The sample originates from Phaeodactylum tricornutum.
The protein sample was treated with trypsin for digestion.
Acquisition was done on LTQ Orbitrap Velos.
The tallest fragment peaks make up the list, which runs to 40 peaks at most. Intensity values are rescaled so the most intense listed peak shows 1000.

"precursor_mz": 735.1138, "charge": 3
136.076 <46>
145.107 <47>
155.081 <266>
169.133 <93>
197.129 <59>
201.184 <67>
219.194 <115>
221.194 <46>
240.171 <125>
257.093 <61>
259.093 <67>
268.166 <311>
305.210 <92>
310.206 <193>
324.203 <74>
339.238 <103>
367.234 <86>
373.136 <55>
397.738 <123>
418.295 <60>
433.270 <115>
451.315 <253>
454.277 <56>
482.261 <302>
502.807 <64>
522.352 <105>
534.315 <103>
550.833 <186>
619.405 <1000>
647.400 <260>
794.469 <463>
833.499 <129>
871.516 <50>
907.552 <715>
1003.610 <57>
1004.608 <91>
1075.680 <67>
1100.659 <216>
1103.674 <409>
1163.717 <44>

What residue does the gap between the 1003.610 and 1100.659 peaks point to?
Gap of 97.049 observed, consistent with residue mass 97.053 for proline (P).

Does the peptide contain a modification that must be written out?
Yes, as follows: an iTRAQ 8-plex tag on the N-terminus and an iTRAQ 8-plex tag on K15.

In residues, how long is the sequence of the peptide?
15 residues in total.

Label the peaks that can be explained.
y1 451.315, y2 522.352, y3 619.405, y3 2+ 310.206, y5 833.499, y7 1003.610, y8 1100.659, y8 2+ 550.833, b1 433.270, b2 534.315, b3 647.400, b4 794.469, b5 907.552, b6 1004.608, b7 1103.674, a7 1075.680, internal PG 155.081, internal PV-CO 169.133, internal PV 197.129, internal PGL 268.166, internal VPGL 367.234, internal PGLVD 482.261, cleaved tag 305.210

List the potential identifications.
(+304.21)-QTIFLPVPGLVDPAK(+304.21), probability 99%

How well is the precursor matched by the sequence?
Computed m/z 735.1152, giving -1.9 ppm error.